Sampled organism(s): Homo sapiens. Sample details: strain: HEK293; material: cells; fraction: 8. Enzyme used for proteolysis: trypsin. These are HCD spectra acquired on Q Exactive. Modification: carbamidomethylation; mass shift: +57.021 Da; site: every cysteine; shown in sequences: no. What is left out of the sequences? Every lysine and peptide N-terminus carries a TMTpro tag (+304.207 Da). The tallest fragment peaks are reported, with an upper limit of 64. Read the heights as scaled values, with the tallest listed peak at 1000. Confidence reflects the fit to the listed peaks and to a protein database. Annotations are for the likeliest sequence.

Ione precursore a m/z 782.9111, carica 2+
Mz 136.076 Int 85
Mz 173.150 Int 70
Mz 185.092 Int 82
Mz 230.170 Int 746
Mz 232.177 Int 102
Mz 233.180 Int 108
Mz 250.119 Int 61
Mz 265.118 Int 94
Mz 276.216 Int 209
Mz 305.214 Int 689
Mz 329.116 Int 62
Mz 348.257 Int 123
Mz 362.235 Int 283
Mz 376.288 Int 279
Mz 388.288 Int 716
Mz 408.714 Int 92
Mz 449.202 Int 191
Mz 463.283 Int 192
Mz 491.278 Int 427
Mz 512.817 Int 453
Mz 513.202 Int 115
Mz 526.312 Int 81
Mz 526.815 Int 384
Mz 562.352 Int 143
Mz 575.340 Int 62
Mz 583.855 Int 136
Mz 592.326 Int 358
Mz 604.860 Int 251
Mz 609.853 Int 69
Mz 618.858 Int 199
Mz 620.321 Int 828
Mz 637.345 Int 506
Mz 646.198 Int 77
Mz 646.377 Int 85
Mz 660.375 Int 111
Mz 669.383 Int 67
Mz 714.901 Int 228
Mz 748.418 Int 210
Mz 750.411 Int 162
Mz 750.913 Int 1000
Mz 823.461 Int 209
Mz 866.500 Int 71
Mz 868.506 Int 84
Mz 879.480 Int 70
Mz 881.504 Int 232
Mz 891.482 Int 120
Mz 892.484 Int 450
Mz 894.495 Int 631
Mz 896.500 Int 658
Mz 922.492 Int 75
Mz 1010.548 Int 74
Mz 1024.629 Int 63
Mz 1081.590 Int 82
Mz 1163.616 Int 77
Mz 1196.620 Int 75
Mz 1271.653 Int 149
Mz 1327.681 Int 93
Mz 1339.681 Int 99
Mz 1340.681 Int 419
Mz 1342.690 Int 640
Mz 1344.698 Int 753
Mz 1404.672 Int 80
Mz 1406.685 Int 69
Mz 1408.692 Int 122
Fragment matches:
- y2+ +M(ox)Y, 329.116
- y4+ +PS, 513.202
- b1+ +G, 362.235
- b2+ +E, 491.278
- b3+ +E, 620.321
- b4++ +K, 526.815
- b5++ +P, 575.340
- b6++ +S, 618.858
- y2-CH4SO+, 265.118
- y4-CH4SO+, 449.202
- y5-CH4SO+, 881.504
- y6-CH4SO+, 1010.548
- b6-H2O++, 609.853
- a2+, 463.283
- a3+, 592.326
- prec-CH4SO++, 750.913
- Imm-Y, 136.076
- tag ion, 305.214
Interpretation: GEEKPSM(ox)Y - confident
Modified residues: oxidation on M7; Error: -1.5 ppm; Bond coverage: 6 of 7; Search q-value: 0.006; Species: Homo sapiens; Measured neutral mass: 1563.808 Da